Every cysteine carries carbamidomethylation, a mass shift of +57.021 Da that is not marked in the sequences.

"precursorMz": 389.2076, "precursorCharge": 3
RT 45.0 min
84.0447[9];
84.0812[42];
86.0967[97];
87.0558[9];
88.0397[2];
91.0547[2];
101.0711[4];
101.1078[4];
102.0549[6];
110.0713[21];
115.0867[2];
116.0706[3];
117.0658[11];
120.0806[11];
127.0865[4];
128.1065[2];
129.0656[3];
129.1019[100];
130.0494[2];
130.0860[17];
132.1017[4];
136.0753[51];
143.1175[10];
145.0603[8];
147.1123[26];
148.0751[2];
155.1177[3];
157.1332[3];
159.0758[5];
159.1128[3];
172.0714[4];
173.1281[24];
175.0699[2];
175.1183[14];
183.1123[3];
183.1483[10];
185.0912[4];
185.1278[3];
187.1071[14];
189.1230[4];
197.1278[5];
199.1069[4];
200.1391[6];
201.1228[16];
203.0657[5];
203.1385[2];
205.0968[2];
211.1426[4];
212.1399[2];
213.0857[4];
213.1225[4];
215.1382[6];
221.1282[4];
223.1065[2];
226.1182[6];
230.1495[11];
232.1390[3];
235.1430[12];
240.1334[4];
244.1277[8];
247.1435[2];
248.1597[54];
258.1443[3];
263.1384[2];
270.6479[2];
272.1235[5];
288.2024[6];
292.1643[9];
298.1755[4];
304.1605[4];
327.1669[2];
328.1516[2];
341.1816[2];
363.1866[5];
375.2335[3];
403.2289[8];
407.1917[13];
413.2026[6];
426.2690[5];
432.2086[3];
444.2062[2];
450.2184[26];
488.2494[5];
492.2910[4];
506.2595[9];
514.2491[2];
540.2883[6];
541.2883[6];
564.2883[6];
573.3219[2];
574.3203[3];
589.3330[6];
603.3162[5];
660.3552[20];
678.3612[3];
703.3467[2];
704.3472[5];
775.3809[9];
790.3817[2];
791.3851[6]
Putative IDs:
1) VYKDPISDTK: secure, 99%
Theoretical neutral mass: 1164.6027 Da; Precursor mass error: -1.4 ppm; Intensity explained: 57%; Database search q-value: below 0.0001; From protein: Titin isoform X1 (ttn.1, A0AC58GHJ4); Location: 21458-21467; Organism: Danio rerio; Precursor neutral mass: 1164.601 Da; Residues the ladder does not order: V1-Y2
Fragment ions: 84.08 imm K-NH3, 86.10 imm L/I, 88.04 imm D, 101.11 imm K, 116.07 y2-NH3^2, 129.10 y1-H2O, 130.09 y1-NH3, 136.08 imm Y, 147.11 y1, 230.15 y2-H2O, 235.14 a2, 248.16 y2, 263.14 b2, 298.18 internal PIS, 341.18 internal KDP, 363.19 y3, 407.19 internal YKD, 413.20 internal DPIS, 432.21 y4-H2O, 450.22 y4, 488.25 b4-H2O, 506.26 b4, 514.25 internal PISDT, 603.32 b5, 660.36 y6, 775.38 y7

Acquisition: Organism(s): Danio rerio. Experimental condition: material: whole larvae; time: 6 days post fertilization. Cleaved with trypsin. MS/MS acquired on Q Exactive.